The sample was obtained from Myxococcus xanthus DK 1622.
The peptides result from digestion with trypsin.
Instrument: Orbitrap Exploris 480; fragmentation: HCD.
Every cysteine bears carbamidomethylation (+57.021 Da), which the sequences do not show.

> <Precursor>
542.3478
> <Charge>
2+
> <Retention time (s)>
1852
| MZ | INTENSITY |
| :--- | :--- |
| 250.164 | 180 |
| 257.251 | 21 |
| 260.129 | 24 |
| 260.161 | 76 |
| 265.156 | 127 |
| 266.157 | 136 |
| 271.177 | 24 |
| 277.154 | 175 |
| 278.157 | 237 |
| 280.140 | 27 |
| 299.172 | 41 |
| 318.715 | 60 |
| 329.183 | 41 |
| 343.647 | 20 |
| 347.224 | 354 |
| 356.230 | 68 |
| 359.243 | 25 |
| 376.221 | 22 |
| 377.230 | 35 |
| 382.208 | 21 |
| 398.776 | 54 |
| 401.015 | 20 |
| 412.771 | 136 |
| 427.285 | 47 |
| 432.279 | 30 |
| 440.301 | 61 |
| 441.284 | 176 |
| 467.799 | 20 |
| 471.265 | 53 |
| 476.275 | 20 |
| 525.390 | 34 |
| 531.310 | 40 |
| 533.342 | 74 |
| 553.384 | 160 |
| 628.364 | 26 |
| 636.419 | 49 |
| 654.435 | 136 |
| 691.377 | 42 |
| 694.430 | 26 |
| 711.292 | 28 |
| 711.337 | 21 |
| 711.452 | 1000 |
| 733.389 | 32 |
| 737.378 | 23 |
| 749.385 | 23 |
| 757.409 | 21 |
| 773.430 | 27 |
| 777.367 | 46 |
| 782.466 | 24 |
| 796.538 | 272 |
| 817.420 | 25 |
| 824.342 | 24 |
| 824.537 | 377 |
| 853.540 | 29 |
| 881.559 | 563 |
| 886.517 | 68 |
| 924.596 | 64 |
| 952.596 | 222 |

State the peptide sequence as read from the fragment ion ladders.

The neutral mass calculated from the precursor m/z 542.3478 and charge 2+ is 1082.681 Da.

b series | from N-terminus | start H+ (1.007):
b(n) 440.301: +439.294 = an unresolved gap
b(n) 553.384: +113.083 = L/I
b(n) 654.435: +101.051 = T
b(n) 711.452: +57.017 = G
b(n) 824.537: +113.085 = L/I
b(n) 881.559: +57.022 = G
b(n) 952.596: +71.037 = A
Final b -> MH+ less water: 113.08 = L/I

These steps get as far as [439.294 Da]LTGLGAL, leaving the gaps open. Read L as L or I.

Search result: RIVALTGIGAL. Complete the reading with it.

Gap 439.294 -> RIVA (439.291)
The peptide's calculated mass is 1082.681 Da.

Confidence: firm
Annotated peaks: 711.452 -> b7, 881.559 -> b9, 824.537 -> b8, 347.224 -> b7-H2O²⁺, 796.538 -> a8, 952.596 -> b10, 441.284 -> b9²⁺, 553.384 -> b5, 654.435 -> b6, 412.771 -> b8²⁺, 260.161 -> y3, 533.342 -> precursor-H2O²⁺, 356.230 -> b7²⁺, 924.596 -> a10, 440.301 -> b4, 318.715 -> b6-H2O²⁺, 636.419 -> b6-H2O, 329.183 -> int. TGIG, 299.172 -> int. GIGA, 531.310 -> y6, 525.390 -> a5, 432.279 -> b9-H2O²⁺, 694.430 -> b7-NH3, 467.799 -> b10-H2O²⁺